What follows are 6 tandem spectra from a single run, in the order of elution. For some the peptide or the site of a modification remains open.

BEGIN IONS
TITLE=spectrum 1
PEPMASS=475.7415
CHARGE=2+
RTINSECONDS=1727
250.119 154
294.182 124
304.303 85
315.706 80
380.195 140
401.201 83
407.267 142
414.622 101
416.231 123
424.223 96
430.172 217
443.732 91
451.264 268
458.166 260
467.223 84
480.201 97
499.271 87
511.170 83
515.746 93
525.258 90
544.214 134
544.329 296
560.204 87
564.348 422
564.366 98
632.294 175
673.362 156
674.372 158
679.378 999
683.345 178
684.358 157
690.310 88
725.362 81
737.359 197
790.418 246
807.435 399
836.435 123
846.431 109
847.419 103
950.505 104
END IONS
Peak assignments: y2 +FK 294.182, y3 +L 407.267, y4 +H 544.329, y5 +E 673.362, y6 +Y 836.435, b4 544.214, a2 250.119, p-NH3(2+) 467.223
Best match: NYEHLFK, probability 99%
Modified residues: none
Chemical formula: C45H63N11O12

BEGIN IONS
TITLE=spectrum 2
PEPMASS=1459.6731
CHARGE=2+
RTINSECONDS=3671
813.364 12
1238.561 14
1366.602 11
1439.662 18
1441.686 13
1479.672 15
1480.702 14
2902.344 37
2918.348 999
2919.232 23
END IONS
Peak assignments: y7 813.364, y14 1439.662, b12 1366.602, b13 +I 1479.672, p 2918.348
Best match: ISENSYSLDDLEIGPGQLSSSTFDSEK, probability 60%

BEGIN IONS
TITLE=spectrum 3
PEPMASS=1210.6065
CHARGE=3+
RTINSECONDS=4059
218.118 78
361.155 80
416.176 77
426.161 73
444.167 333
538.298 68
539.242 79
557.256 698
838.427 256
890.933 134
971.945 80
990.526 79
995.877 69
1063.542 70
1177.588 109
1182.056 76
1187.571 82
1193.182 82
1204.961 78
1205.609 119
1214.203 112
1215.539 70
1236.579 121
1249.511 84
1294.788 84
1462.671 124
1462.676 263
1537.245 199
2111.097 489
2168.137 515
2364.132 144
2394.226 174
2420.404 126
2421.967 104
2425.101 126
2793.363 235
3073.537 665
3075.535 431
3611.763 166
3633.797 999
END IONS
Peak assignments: y4 538.298, y10 1236.579, y12 +PE 1462.671, y21(2+) 1182.056, y28 3073.537, b4 444.167, b5 +I 557.256, b8 +PAL 838.427, b20 2111.097, b21 +G 2168.137, b23 +PE 2394.226, b4-H2O 426.161, b5-H2O 539.242, b19-H2O(2+) 990.526, a4 416.176
Best match: AQDEIPALSVSRPQTGLSFLGPEPEDLEDLYSR, probability 90%
Modified residues: none
Chemical formula: C159H249N41O56
Species: Homo sapiens

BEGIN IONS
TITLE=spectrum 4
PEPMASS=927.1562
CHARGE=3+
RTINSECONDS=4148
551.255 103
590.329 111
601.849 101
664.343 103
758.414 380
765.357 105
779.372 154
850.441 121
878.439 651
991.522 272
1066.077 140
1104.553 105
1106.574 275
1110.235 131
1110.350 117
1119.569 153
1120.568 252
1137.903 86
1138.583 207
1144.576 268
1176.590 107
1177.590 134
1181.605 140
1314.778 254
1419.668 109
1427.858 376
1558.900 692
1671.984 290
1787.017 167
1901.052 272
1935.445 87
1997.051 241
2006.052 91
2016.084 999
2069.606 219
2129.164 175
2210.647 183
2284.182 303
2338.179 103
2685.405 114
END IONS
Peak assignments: no ion series assigned
Best match: unidentified

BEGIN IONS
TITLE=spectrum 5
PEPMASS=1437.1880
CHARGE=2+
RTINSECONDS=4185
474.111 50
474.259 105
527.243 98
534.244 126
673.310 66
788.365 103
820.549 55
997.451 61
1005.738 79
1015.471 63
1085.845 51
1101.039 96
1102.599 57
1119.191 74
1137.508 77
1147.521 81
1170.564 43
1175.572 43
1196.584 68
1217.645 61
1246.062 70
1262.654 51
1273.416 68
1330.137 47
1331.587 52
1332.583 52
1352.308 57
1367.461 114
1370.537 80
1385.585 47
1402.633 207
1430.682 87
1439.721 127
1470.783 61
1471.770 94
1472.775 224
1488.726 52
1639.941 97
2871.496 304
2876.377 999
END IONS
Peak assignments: no ion series assigned
Best match: no reliable match

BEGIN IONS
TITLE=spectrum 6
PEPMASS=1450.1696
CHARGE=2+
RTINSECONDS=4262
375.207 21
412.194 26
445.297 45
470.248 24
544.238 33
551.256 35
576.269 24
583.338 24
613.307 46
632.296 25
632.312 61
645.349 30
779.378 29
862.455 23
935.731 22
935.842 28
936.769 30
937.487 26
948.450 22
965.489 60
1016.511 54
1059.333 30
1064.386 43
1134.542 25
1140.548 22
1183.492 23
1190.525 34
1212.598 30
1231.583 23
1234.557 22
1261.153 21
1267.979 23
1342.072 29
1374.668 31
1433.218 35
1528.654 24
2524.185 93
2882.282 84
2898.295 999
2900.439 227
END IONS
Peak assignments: y5 645.349, y8 +DQQ 1016.511, y18(2+) 1134.542, y21 +NAA 2524.185, b6 632.296, b7 +F 779.378, b9 +VS 965.489, b5-NH3 544.238, b9-NH3 948.450, a9 937.487
Best match: DLFNAAFVSC(+57.02)WSELNEDQQDELIR, probability 90%
Modified residues: carbamidomethylation on C10
Chemical formula: C126H187N33O44S
Species: Homo sapiens

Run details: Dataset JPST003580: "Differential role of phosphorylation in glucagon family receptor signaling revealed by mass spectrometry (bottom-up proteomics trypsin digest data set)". Sampled organism(s): Homo sapiens. Conditions of this sample: strain: FreeStyle 293-F; material: cells; treatment: vehicle (DMSO); time: 10 min. The peptides result from digestion with trypsin.